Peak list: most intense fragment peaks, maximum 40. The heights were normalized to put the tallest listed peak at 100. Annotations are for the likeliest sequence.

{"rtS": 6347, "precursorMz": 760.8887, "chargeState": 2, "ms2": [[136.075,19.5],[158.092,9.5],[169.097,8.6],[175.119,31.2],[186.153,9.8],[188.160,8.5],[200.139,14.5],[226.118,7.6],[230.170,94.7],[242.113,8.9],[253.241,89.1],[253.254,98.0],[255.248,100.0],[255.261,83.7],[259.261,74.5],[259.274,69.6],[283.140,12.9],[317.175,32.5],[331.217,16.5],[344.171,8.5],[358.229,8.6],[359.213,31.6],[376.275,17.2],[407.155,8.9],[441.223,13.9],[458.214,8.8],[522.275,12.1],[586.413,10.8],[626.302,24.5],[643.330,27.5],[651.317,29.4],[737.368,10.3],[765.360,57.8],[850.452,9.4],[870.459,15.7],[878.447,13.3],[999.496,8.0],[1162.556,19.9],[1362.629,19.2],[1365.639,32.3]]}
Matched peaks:
175.119: y1
643.330: y6
870.459: y8
999.496: y9
1162.556: y10
359.213: b1
522.275: b2
651.317: b3
765.360: b4
878.447: b5
158.092: y1-NH3
344.171: y2-NH3
458.214: y4-NH3
626.302: y6-NH3
331.217: a1
737.368: a4
850.452: a5
226.118: int. PAG
283.140: int. PAGG
407.155: int. YEN
136.075: imm(Y)
230.170: intact tag
Proposed sequence: [TMT6plex]-EYENLPAGGWR
Conf.: secure
Mods: a TMT 6/10/11-plex tag on the N-terminus
Molecular formula: C66[13C]4H102N17[15N]O20
Precursor mass error: +0.4 ppm
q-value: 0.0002
Protein match: Peptidase S54 rhomboid domain-containing protein (MGAL_10B039153, A0A8B6CLZ0)
Organism: Mytilus galloprovincialis
Observed mass: 1519.763 Da

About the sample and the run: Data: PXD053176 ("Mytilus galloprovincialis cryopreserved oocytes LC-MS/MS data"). The biological material was derived from Mytilus galloprovincialis. Sample details: material: oocytes; multiplexed conditions: seawater control, DMSO 1.5 M, ethylene glycol 1.5 M, each cryoprotectant with flash freezing or monitored slow freezing; fraction: 3. The proteins underwent trypsin digestion. Which instrument? LTQ Orbitrap Elite.